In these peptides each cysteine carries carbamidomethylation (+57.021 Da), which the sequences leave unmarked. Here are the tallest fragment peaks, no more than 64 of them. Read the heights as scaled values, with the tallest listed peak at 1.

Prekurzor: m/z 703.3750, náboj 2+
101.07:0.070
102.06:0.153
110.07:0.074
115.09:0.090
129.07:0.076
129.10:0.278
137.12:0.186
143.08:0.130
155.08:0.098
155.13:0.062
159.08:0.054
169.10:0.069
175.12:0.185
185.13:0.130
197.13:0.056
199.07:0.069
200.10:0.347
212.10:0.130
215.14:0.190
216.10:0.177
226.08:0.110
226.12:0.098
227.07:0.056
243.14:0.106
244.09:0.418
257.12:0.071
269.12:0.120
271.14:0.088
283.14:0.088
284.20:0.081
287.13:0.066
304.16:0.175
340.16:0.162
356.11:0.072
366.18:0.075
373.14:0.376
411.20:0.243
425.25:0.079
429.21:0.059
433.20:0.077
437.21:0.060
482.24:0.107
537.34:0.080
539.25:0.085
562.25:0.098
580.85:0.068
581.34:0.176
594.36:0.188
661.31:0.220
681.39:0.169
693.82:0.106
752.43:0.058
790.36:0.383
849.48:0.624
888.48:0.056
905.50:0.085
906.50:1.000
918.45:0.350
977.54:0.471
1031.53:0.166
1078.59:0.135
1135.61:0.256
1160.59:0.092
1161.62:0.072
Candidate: AAGAGTAGPASGPGVVR(+10.01)
P(correct): 99%
Mods: a heavy SILAC label on R17
Theoretical neutral mass: 1404.7349 Da
Error: +0.4 ppm
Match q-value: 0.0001
Protein match: Telomeric repeat-binding factor 2 (TERF2, Q15554)
Location: 2-18
Observed mass: 1404.735 Da
Residues the ladder does not order: P13-V15
Assignments: internal AG-CO (101.07), a2+ (115.09), internal AG (129.07), b2+ (143.08), internal GP (155.08), internal GT (159.08), internal PA (169.10), y1+ (185.13), b3+ (200.10), internal GPG (212.10), internal ASG (216.10), internal AGP (226.12), a4+ (243.14), internal AGAG (257.12), b4+ (271.14), y2+ (284.20), internal GAGT (287.13), b6-H2O+ (411.20), y9++ (425.25), b6+ (429.21), b7-H2O+ (482.24), y5+ (537.34), b8-H2O+ (539.25), y6+ (594.36), y7+ (681.39), y8+ (752.43), y9+ (849.48), y10+ (906.50), y11+ (977.54), y12+ (1078.59), y13+ (1135.61)

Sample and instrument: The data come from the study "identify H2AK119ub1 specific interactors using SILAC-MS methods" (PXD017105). The sample comes from Homo sapiens. Conditions of this sample: strain: HEK293T; material: nuclear extract pull-down; extract: mononucleosome pull-down, in-gel digest; bait: H2AK119ub1 mononucleosome and unmodified H2A mononucleosome mixed. For digestion, trypsin was used. Mass spectrometer Q Exactive, fragmentation HCD.